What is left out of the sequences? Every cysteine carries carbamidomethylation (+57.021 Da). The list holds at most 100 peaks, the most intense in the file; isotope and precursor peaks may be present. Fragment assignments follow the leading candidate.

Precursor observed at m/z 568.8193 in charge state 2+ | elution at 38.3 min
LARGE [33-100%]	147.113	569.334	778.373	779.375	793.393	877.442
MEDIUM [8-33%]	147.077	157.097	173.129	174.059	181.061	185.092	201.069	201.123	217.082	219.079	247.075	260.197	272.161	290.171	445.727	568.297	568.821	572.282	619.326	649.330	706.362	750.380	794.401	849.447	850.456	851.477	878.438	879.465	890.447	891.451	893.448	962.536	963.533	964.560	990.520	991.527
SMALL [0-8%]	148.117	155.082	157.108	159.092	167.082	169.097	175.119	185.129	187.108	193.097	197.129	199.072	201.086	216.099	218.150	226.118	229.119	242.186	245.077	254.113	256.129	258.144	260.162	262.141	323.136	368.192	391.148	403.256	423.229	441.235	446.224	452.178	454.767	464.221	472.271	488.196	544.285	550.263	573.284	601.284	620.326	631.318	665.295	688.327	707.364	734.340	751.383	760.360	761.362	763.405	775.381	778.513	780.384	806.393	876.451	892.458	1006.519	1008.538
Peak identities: y1 147.11; y1 isotope 148.12; a2 201.12; b2 229.12; y2-H2O 242.19; y2 260.20; b3-NH3 368.19; y7++ 454.77; int(RYTE) 550.26; precursor++ 568.82; b5-H2O 631.32; b5 649.33; a6 750.38; a6 isotope 751.38; b6-H2O 760.36; b6 778.37; b6 isotope 779.38; b6 2nd isotope 780.38; a7 849.45; a7 isotope 850.46; b7 877.44; b7 isotope 878.44; a8 962.54; a8 isotope 963.53; b8 990.52; b8 isotope 991.53; y8-NH3 1006.52
Proposed peptides:
1) IDRYTEVLK - 0.95
Formula: C51H85N13O16; Monoisotopic mass: 1135.6237 Da; Mass error: +0.3 ppm; Bonds covered: 5 of 8; Protein: Large ribosomal subunit protein uL13 (RPL13A, A0A9L0TAF8); Position in protein: 176-184; Species: Equus caballus

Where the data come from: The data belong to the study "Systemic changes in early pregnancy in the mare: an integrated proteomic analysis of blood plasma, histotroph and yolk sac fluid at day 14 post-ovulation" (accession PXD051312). Taxon: Equus caballus. Peptides were generated by digestion with trypsin. Fragmentation used: HCD.